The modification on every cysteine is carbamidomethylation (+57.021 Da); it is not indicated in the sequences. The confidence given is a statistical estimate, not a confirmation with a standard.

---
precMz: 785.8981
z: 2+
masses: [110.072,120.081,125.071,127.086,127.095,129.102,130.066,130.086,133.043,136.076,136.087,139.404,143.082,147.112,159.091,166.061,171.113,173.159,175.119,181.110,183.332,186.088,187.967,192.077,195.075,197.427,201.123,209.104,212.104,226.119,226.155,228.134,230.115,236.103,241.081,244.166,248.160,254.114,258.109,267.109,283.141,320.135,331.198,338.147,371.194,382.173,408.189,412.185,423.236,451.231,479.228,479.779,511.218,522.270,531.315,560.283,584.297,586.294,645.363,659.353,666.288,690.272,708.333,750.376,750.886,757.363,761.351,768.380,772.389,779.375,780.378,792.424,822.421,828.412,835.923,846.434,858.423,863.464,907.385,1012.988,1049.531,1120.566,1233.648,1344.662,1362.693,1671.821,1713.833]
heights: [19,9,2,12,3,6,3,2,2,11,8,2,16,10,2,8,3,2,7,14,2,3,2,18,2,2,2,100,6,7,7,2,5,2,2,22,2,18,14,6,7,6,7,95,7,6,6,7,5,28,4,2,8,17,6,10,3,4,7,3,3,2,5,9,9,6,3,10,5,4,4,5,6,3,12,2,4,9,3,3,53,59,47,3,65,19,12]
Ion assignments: 110.072 is H immonium | 120.081 is F immonium | 129.102 is y1-H2O | 130.086 is y1-NH3 | 147.112 is y1 | 181.110 is a2 | 201.123 is int(LS) | 209.104 is b2 | 226.155 is y2-H2O | 228.134 is int(NL) | 244.166 is y2 | 258.109 is int(AGE) | 267.109 is int(HE) | 320.135 is b3-H2O | 331.198 is y3 | 338.147 is b3 | 371.194 is int(ELAG) | 423.236 is a4 | 451.231 is b4 | 522.270 is b5 | 531.315 is y5 | 645.363 is y6 | 708.333 is b7 | 750.376 is y14++ | 779.375 is b8 | 792.424 is y7 | 846.434 is y8-NH3 | 863.464 is y8 | 1049.531 is y10 | 1120.566 is y11 | 1233.648 is y12 | 1362.693 is y13
Proposed peptide: AHELAGEAFNLSSPK - 0.99
Theoretical neutral mass: 1569.7787 Da | Precursor error: +1.9 ppm | Backbone bonds with an ion: 12 of 14 | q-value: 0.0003 | Protein match: DNA polymerase I (polA, A0A7H8UB50) | Residues: 572-586 | Order not shown by the fragments: G6-E7, L11-S12

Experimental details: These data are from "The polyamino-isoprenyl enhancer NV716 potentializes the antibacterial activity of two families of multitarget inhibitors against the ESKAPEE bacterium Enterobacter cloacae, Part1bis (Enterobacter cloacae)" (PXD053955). The sample was taken from Enterobacter cloacae. Recorded for this sample: strain: ATCC 23355; material: cell lysate; extract: streptavidin enrichment of click-labelled proteins. The digestion used trypsin. For these measurements the instrument was Q Exactive Plus. Fragment m/z values are singly charged equivalents where a charge could be assigned, and as recorded otherwise.